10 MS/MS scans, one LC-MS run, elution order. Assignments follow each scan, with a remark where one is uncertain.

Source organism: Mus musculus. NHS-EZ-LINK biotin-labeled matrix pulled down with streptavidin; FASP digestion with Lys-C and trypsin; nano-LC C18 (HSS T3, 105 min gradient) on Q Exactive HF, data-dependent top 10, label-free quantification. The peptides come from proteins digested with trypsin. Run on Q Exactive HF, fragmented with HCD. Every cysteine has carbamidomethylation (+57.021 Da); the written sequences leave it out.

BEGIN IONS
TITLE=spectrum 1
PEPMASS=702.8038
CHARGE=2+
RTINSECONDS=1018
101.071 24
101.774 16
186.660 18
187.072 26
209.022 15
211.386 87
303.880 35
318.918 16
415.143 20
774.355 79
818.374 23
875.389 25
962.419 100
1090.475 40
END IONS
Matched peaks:
m/z 818.37: y(8)+
m/z 875.39: y(9)+
m/z 962.42: y(10)+
m/z 1090.48: y(12)+
m/z 187.07: b(2)+
m/z 101.07: imm. Q
Suggested sequence: GEQGASGEEGEAGAR
Assignment confidence: highly likely

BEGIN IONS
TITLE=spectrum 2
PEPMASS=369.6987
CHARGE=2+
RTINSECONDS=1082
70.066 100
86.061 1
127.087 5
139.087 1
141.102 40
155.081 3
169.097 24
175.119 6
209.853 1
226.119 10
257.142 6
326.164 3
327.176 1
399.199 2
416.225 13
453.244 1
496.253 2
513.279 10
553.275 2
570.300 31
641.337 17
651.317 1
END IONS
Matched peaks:
m/z 175.12: y(1)+
m/z 416.23: y(4)+
m/z 513.28: y(5)+
m/z 257.14: y(5)++
m/z 226.12: b(2)+
m/z 399.20: y(4)-NH3+
m/z 496.25: y(5)-NH3+
m/z 127.09: internal PG-CO
m/z 155.08: internal PG
m/z 70.07: imm. P
Suggested sequence: QPPGSPR
Assignment confidence: about even

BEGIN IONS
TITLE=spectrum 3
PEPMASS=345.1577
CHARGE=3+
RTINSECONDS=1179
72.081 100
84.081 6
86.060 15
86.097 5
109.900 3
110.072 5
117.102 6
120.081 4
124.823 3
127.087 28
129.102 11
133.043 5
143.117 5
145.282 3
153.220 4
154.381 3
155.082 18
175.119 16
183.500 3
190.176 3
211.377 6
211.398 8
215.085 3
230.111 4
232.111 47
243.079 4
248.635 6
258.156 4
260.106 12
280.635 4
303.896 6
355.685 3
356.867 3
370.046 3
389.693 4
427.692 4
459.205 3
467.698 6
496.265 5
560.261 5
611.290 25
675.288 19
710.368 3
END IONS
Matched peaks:
m/z 175.12: y(1)+
m/z 230.11: y(3)++
m/z 560.26: y(4)+
m/z 280.64: y(4)++
m/z 675.29: y(5)+
m/z 467.70: y(7)++
m/z 260.11: b(2)+
m/z 258.16: y(2)-CH4SO+
m/z 496.27: y(4)-CH4SO+
m/z 248.64: y(4)-CH4SO++
m/z 611.29: y(5)-CH4SO+
m/z 232.11: a(2)+
m/z 72.08: imm. V
m/z 110.07: imm. H
m/z 133.04: imm. C(cam)
Suggested sequence: VCVDTHM(ox)R
Assignment confidence: almost certain

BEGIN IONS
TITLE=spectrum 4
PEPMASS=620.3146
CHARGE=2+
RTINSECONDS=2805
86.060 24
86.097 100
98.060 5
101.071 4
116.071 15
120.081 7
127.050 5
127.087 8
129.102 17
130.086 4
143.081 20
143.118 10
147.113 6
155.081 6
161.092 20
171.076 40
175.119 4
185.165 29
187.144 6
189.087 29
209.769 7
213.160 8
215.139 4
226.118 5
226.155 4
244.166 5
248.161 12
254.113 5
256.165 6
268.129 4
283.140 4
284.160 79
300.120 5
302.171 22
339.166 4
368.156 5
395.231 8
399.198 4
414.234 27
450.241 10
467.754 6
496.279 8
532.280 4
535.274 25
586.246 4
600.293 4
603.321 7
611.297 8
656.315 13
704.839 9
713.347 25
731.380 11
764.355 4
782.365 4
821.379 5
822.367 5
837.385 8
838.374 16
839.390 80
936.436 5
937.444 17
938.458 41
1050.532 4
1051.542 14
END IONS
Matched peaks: none
Suggested sequence: unknown

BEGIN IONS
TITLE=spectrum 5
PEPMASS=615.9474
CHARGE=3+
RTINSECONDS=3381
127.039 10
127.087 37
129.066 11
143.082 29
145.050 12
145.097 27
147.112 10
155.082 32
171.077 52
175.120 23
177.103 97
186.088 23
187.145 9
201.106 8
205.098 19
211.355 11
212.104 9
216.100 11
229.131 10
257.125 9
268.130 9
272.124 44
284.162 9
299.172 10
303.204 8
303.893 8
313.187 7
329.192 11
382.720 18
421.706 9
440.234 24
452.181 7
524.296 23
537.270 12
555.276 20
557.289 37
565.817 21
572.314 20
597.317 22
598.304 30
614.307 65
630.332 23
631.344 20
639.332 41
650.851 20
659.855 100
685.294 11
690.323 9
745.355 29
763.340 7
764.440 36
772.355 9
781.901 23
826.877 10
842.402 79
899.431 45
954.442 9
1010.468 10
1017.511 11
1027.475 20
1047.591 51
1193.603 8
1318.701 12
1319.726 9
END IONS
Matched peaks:
m/z 175.12: y(1)+
m/z 329.19: y(3)+
m/z 557.29: y(5)+
m/z 614.31: y(6)+
m/z 745.36: y(7)+
m/z 842.40: y(8)+
m/z 421.71: y(8)++
m/z 899.43: y(9)+
m/z 1027.48: y(10)+
m/z 129.07: b(2)+
m/z 186.09: b(3)+
m/z 257.13: b(4)+
m/z 1010.47: y(10)-NH3+
m/z 229.13: a(4)+
Suggested sequence: AGGAQMGVM(ox)QGPMGPMGPR
Assignment confidence: about even
Other contenders: AGGAQM(ox)GVMQGPMGPMGPR, about even
Same sequence; the site is what is uncertain.

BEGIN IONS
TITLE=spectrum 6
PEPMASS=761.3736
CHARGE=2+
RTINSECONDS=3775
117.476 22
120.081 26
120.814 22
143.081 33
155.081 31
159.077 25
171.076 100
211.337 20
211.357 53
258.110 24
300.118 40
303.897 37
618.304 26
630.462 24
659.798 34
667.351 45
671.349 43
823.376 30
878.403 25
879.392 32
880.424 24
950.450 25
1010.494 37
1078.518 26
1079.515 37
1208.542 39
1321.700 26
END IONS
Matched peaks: none
Suggested sequence: no confident match

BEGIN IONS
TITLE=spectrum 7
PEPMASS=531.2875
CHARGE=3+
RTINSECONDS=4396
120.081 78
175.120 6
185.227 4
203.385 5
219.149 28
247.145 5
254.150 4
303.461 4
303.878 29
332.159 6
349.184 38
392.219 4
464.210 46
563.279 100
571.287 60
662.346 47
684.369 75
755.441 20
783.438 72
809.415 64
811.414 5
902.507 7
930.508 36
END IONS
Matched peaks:
m/z 175.12: y(1)+
m/z 349.18: y(3)+
m/z 464.21: y(4)+
m/z 563.28: y(5)+
m/z 662.35: y(6)+
m/z 809.42: y(7)+
m/z 571.29: b(5)+
m/z 684.37: b(6)+
m/z 783.44: b(7)+
m/z 392.22: b(7)++
m/z 930.51: b(8)+
m/z 332.16: y(3)-NH3+
m/z 755.44: a(7)+
m/z 902.51: a(8)+
m/z 219.15: internal VF-CO
m/z 247.15: internal VF
m/z 120.08: imm. F
Suggested sequence: TRPTDLVFVVDSSR
Assignment confidence: almost certain

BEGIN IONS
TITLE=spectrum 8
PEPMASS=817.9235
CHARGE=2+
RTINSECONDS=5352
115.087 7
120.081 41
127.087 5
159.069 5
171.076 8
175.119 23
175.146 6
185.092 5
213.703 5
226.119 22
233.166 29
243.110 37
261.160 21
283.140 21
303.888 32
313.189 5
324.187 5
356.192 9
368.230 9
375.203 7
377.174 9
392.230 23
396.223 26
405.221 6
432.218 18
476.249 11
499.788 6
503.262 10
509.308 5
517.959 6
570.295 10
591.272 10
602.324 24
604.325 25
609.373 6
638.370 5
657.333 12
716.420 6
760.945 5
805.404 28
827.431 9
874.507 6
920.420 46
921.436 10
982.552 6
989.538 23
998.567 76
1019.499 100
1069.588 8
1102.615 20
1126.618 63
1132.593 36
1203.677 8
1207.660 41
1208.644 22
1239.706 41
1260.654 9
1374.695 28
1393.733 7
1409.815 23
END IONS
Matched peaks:
m/z 175.12: y(1)+
m/z 377.17: y(3)+
m/z 476.25: y(4)+
m/z 591.27: y(5)+
m/z 805.40: y(7)+
m/z 920.42: y(8)+
m/z 1019.50: y(9)+
m/z 1132.59: y(10)+
m/z 1260.65: y(11)+
m/z 1374.70: y(12)+
m/z 261.16: b(2)+
m/z 375.20: b(3)+
m/z 503.26: b(4)+
m/z 233.17: a(2)+
m/z 356.19: internal INQ
m/z 120.08: imm. F
Suggested sequence: FINQIVDTLDVSDR
Assignment confidence: almost certain

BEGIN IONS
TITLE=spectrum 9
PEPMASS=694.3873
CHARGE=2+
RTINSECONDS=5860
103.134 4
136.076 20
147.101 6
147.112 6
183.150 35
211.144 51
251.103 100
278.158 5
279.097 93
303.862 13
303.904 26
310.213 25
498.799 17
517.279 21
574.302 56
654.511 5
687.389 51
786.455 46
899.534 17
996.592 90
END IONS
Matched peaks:
m/z 147.11: y(1)+
m/z 278.16: y(2)+
m/z 517.28: y(5)+
m/z 574.30: y(6)+
m/z 687.39: y(7)+
m/z 786.46: y(8)+
m/z 899.53: y(9)+
m/z 996.59: y(10)+
m/z 498.80: y(10)++
m/z 279.10: b(2)+
m/z 251.10: a(2)+
m/z 183.15: internal LP-CO
m/z 211.14: internal LP
m/z 310.21: internal PLV
m/z 136.08: imm. Y
Suggested sequence: DYLPLVLGPAAMK
Assignment confidence: almost certain

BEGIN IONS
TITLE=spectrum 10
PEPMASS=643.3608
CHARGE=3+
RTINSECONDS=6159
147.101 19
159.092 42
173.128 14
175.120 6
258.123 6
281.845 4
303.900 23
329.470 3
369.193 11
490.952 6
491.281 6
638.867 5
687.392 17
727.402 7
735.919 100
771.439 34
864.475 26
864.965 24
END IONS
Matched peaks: none
Suggested sequence: unknown